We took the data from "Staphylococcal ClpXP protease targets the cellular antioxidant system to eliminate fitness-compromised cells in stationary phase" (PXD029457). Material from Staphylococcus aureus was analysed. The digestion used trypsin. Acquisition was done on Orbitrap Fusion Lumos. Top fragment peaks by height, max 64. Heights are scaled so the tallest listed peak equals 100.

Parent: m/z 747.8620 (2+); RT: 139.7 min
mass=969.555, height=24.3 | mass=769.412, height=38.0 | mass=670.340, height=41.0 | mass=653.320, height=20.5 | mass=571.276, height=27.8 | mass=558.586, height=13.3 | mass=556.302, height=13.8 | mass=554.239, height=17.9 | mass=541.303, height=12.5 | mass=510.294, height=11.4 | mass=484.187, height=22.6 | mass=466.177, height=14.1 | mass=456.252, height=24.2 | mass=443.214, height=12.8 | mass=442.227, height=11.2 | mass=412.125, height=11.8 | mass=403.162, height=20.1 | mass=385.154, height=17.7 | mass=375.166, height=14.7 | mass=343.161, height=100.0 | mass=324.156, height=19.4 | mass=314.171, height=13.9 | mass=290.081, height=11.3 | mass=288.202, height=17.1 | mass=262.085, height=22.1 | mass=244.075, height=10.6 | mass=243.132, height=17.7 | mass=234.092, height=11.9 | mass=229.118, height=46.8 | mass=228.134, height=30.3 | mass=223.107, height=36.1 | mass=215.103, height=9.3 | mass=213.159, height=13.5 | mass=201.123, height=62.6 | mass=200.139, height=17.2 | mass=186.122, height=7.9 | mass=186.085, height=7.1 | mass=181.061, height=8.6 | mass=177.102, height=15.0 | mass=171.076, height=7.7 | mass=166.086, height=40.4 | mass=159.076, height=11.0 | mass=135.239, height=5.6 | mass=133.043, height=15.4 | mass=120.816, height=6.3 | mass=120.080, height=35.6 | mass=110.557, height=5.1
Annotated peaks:
ion	m/z
y1	166.086
y2	223.107
y3	324.156
y4	484.187
b2	229.118
b3	343.161
b4	456.252
b5	571.276
b6	670.340
b7	769.412
y4-H2O	466.177
b5-NH3	554.239
b6-NH3	653.320
a2	201.123
internal TG	159.076
internal LN-CO	200.139
internal VL	213.159
internal DV	215.103
internal LN	228.134
internal C[+57.0215]T-CO	234.092
internal C[+57.0215]T-H2O	244.075
internal C[+57.0215]T	262.085
internal EC[+57.0215]	290.081
internal DVV	314.171
internal LEC[+57.0215]-H2O	385.154
internal LEC[+57.0215]	403.162
internal NIDV	442.227
Imm-F	120.080
Imm-C(cam)	133.043
Possible sequences:
  DLNIDVVLEC[+57.0215]TGF, secure, 99%
PTMs: carbamidomethylation on C10
Chemical formula: C65H103N15O23S
Calculated monoisotopic mass: 1493.7072 Da
Precursor mass error: +1.5 ppm
Matched intensity: 78%
Bond coverage: 10 of 12
Precursor neutral mass: 1493.709 Da
Specificity: one end was not made by the enzyme
Order not fixed by the main ion series: D1-L2, L8-E9